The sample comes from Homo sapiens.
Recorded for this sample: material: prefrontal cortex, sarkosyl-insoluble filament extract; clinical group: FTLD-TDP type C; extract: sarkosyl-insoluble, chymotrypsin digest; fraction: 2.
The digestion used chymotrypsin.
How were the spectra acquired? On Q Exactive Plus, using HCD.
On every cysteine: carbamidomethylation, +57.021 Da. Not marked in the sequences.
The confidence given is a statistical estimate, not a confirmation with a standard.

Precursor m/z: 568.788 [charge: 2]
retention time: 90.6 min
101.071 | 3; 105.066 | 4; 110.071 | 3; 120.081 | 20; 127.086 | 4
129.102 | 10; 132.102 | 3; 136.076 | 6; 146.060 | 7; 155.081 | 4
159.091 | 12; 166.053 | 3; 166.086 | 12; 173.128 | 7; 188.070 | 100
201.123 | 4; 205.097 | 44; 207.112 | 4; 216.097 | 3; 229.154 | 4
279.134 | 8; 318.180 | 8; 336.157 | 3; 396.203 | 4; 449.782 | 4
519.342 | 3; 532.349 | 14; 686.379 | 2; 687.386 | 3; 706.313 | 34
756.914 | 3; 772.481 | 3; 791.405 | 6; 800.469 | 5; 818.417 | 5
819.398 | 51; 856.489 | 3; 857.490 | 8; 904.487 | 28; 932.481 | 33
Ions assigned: 205.097 is y1+ +W, 318.180 is y2+ +I, 706.313 is b6+, 819.398 is b7+ +I, 932.481 is b8+ +I, 207.112 is a2+, 791.405 is a7+, 904.487 is a8+, 120.081 is imm. F, 159.091 is imm. W
Proposed peptide: SFARDEIIW
Confidence: 0.80